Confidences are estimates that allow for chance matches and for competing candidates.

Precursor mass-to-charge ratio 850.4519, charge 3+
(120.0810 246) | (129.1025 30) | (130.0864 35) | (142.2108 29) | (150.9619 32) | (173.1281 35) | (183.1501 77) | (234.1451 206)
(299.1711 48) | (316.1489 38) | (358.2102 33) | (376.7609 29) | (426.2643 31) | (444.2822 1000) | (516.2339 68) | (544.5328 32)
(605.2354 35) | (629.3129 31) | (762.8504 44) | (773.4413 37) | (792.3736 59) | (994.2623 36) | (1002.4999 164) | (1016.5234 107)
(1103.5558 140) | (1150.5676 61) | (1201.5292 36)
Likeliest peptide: LSDAELYPIFLALSGGEETVPISK
Confidence: probable
Modified residues: none
Calculated monoisotopic mass: 2548.3312 Da
Intensity explained: 83%
Backbone bonds with an ion: 10 of 23
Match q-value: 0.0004
Source protein: Paraflagellar rod component (Tb10.6k15.1510, Q38A81)
Position in protein: 587-610
Measured neutral mass: 2548.334 Da
Residues whose order the peaks leave open: L1-D3, A4-E5, P8-I9, F10-L13, G15-E17, E18-V20, P21-I22, S23-K24
Fragment matches: 120.0810 -> imm. F; 129.1025 -> y1-H2O; 130.0864 -> y1-NH3; 173.1281 -> a2; 234.1451 -> y2; 316.1489 -> b3; 358.2102 -> int PIF; 426.2643 -> y4-H2O; 444.2822 -> y4; 516.2339 -> b5; 629.3129 -> b6; 773.4413 -> y7; 792.3736 -> b7; 1002.4999 -> b9; 1016.5234 -> y10; 1103.5558 -> y11

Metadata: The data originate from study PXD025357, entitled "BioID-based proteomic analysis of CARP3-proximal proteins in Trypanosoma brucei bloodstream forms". Material from Trypanosoma brucei was analysed. The peptides result from digestion with trypsin. The experiment used Q Exactive as its mass spectrometer. The peak lists were processed by MaxQuant, which moves fragments of known charge to their 1+ m/z.